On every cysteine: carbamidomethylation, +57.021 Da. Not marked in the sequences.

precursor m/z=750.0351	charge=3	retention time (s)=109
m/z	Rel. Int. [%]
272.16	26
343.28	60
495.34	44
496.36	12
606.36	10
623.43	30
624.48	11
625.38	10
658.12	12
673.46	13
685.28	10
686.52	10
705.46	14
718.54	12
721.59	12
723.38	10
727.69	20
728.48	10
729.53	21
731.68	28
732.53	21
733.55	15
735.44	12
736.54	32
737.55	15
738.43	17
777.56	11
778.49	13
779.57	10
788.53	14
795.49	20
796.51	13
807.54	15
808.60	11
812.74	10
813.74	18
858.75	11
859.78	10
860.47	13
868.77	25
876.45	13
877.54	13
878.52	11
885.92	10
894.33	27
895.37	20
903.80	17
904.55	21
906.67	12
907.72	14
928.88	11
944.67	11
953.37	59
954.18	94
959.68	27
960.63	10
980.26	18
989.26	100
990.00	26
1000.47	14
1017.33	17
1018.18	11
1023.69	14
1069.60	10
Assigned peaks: 495.34 is y4, 496.36 is y4 13C, 606.36 is y5-17, 623.43 is y5, 624.48 is y5 13C, 721.59 is b13^2+, 727.69 is y13^2+, 736.54 is y6, 737.55 is y6 13C, 795.49 is b7, 796.51 is b7 13C, 807.54 is y7, 812.74 is y15^2+, 813.74 is b15^2+, 959.68 is y17^2+, 1017.33 is y18^2+, 1069.60 is y9
Peptide: NTDFFGLVDGLDFALQYQGK (0.90)
Modified residues: none; Elemental formula: C104H150N24O32; Error: -0.6 ppm; Explained intensity: 25%; Bond coverage: 9 of 19

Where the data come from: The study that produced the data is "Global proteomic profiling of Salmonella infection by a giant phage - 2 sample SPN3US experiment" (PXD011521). Enzyme used for proteolysis: trypsin. Mass spectrometer: LTQ Orbitrap Velos. Expect fragment mass errors of up to 0.5 m/z.